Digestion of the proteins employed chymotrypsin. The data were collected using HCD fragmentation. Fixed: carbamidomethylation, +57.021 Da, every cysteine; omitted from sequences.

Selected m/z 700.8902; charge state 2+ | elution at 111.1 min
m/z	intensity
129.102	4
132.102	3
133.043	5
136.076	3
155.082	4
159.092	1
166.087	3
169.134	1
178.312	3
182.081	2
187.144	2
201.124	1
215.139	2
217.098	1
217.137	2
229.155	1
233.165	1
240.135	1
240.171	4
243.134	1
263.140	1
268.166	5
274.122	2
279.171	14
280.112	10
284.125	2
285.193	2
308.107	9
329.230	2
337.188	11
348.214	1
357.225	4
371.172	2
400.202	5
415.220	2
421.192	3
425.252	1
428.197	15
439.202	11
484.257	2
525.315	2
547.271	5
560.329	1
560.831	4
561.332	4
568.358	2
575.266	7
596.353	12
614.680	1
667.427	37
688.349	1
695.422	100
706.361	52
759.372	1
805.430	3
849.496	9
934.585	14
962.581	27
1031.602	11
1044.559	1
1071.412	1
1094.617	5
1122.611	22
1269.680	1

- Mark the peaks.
  y1 (132.102), imm C(cam) (133.043), int. PG (155.082), int. TV (201.124), int. PAA (240.135), int. VPA (268.166), int. IC (274.122), y2 (279.171), int. CF-CO (280.112), int. CF (308.107), a3 (329.230), b7^2 (348.214), b3 (357.225), y3-H2O (421.192), b9^2 (425.252), int. PGIC (428.197), y3 (439.202), b5 (525.315), a6 (568.358), int. PGICF (575.266), b6 (596.353), a7 (667.427), b7 (695.422), y6 (706.361), y7 (805.430), b9 (849.496), a10 (934.585), b10 (962.581), y10 (1044.559), a11 (1094.617), b11 (1122.611), b12 (1269.680)

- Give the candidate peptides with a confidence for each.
  RTVPAAVPGICFL (99%)

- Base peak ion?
  The ion b7 gives the peak at m/z 695.422; it corresponds to the first 7 residues (RTVPAAV), charge 1+.

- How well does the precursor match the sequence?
  m/z (calc) = 700.8896; error = +0.9 ppm.